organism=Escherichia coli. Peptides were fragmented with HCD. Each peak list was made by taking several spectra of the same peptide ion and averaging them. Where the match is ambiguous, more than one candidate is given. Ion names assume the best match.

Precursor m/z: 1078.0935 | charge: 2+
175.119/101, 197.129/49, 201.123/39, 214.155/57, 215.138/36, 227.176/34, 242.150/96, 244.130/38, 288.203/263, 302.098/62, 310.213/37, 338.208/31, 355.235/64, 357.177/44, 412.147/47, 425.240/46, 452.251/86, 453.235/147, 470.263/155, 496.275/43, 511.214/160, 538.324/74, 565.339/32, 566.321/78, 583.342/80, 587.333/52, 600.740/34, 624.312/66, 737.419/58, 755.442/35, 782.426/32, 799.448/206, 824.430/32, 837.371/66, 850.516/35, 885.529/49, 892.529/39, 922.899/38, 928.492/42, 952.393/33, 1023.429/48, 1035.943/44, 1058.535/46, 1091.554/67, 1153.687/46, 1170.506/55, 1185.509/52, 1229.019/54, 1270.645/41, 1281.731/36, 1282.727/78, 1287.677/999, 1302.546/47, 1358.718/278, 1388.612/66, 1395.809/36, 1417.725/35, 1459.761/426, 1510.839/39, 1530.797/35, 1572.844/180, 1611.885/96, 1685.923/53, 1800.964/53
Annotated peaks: 175.12 y1, 288.20 y2, 799.45 y6, 928.49 y7, 1091.55 y8, 1287.68 y10, 1358.72 y11, 1459.76 y12, 1572.84 y13, 1685.92 y14, 1800.96 y15, 242.15 b2, 355.24 b3, 470.26 b4, 583.34 b5, 782.43 y6-NH3, 1270.65 y10-NH3, 338.21 b3-NH3, 452.25 b4-H2O, 453.24 b4-NH3, 565.34 b5-H2O, 566.32 b5-NH3, 214.16 a2, 197.13 internal PV, 215.14 internal LT, 227.18 internal LL
Assignment: QLLDLLTAPVYEPWIDLR 85%; QILDLLTAPVYEPWIDLR 10%
Modified residues: none; Formula: C102H159N23O28; Explained intensity: 66%; Bond coverage: 12 of 17